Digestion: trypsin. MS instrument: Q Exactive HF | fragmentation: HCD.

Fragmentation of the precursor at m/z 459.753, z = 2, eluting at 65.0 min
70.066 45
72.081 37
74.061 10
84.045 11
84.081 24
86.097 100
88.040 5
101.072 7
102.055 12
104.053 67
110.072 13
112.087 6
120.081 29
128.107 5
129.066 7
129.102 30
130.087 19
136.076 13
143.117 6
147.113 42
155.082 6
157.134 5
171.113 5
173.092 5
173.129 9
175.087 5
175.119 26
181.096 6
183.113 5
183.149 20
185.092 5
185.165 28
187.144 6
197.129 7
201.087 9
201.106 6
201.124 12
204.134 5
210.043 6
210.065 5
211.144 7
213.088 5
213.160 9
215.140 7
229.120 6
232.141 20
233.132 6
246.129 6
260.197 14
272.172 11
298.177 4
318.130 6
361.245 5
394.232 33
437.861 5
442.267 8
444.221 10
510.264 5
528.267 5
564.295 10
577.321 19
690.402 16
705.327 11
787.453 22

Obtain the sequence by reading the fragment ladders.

The precursor m/z of 459.753 at charge 2+ translates to a neutral mass of 917.491 Da.

From the C-terminus, the y series, with water plus one proton (19.018) as its origin:
y1 147.113: +128.095 = K
y2 260.197: +113.084 = L/I
y3 361.245: +101.048 = T
y5 577.321: +216.076 = maybe D + T, or E + S; order not shown
y6 690.402: +113.081 = L/I
y7 787.453: +97.051 = P
Step from the last y ion to MH+: 131.05 = M

These steps get as far as MPL<216.076>TLK, leaving the gaps open. I and L are not distinguished.

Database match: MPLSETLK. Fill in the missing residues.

The gap of 216.076 is SE, calculated 216.075.
Peptide mass: 917.489 Da (calculated).

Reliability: 99%
Identified fragments: [(147.113, "y1"), (260.197, "y2"), (361.245, "y3"), (577.321, "y5"), (690.402, "y6"), (787.453, "y7"), (394.232, "y7++"), (129.102, "y1-H2O"), (130.087, "y1-NH3"), (201.106, "a2"), (173.129, "internal-LS-CO"), (183.113, "internal-LS-H2O"), (183.149, "internal-PL-CO"), (187.144, "internal-TL-CO"), (197.129, "internal-TL-H2O"), (201.124, "internal-LS"), (211.144, "internal-PL"), (215.140, "internal-TL"), (298.177, "internal-PLS"), (318.130, "internal-SET"), (528.267, "internal-PLSET"), (70.066, "Imm-P"), (74.061, "Imm-T"), (84.045, "Imm-E-H2O"), (84.081, "Imm-K-NH3"), (86.097, "Imm-L/I"), (102.055, "Imm-E"), (104.053, "Imm-M")]